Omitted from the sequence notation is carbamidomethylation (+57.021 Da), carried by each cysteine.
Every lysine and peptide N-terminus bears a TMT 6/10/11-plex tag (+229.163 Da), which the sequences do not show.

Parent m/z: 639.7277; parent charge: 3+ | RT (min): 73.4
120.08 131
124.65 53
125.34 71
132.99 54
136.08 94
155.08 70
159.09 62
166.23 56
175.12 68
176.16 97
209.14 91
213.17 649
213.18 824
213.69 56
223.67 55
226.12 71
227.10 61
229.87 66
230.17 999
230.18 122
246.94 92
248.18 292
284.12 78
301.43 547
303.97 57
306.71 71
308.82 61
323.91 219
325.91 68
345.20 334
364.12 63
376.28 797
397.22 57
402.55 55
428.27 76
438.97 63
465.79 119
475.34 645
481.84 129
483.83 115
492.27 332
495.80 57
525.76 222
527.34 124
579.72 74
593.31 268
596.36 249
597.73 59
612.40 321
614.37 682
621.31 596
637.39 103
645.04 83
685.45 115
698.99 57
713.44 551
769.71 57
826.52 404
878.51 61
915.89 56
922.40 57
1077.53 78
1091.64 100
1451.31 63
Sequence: PTVSVLPEGPVHVK (confidence 99%)
Molecular formula: C83[13C]8H151N19[15N]2O23 | Monoisotopic mass: 1916.1501 Da | Error: +5.8 ppm | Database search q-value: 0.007 | Protein match: Basement membrane-specific heparan sulfate proteoglycan core protein (Hspg2, Q05793)
What each peak is:
230.17 → cleaved tag
376.28 → y_1
614.37 → b_4
475.34 → y_2
713.44 → b_5
826.52 → b_6
612.40 → y_3
596.36 → b_4-18
527.34 → b_3
685.45 → a_5
1091.64 → y_8
284.12 → int(PEG)
428.27 → b_2
306.71 → y_3^2

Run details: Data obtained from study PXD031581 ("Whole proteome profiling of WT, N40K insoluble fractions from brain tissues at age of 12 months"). Sample source (organism): Mus musculus. Experimental condition: run type: fraction series; material: hippocampus; time: 12 months of age; extract: RIPA-insoluble fraction (8 M urea, 2% SDS); tmt mix: wild type and N40K transgenic; fraction: 15. For digestion, trypsin was used. Precursors were fragmented using HCD; instrument: Q Exactive HF.